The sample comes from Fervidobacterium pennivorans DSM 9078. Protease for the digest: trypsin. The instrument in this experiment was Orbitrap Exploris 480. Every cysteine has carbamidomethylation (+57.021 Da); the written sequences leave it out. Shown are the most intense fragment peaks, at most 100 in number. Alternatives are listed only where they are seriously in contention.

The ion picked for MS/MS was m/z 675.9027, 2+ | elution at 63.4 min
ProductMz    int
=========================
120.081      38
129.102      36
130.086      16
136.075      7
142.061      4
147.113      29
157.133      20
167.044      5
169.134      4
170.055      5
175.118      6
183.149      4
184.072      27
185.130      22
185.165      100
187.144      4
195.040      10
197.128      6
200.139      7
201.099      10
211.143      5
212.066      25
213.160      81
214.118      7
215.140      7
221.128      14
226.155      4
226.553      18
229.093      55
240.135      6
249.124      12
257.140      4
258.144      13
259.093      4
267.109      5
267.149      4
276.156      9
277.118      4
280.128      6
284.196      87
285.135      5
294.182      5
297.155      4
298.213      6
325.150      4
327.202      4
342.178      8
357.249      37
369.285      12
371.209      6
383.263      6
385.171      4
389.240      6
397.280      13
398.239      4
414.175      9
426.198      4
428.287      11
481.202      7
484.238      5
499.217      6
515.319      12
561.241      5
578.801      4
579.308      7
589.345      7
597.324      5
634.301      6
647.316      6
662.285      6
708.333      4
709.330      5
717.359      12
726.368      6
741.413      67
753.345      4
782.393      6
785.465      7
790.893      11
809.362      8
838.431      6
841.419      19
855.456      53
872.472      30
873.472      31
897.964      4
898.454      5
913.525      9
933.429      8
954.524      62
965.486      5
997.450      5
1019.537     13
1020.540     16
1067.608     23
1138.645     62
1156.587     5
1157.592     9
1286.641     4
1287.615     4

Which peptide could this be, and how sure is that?
VIAIVNPESAPLK - high, 99%

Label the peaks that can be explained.
185.165 (a2), 284.196 (b3), 213.160 (b2), 741.413 (y7), 1138.645 (y11), 954.524 (y9), 855.456 (y8), 357.249 (y3), 129.102 (y1-H2O), 147.113 (y1), 1067.608 (y10), 130.086 (y1-NH3), 397.280 (b4), 515.319 (y5), 369.285 (a4), 428.287 (y4), 214.118 (internal VN), 838.431 (y8-NH3), 371.209 (y7^2), 298.213 (internal IAI), 211.143 (internal PL), 183.149 (internal PL-CO), 385.171 (internal PESA), 398.239 (internal AIVN), 327.202 (internal IVN)
Probably mixed in: NNITFFEHFPKEEIEK, 3+, precursor 674.67. Ions: 229.093 (b2), 276.156 (y2), 342.178 (b3), 389.240 (y3), 872.472 (y7), 1019.537 (y8)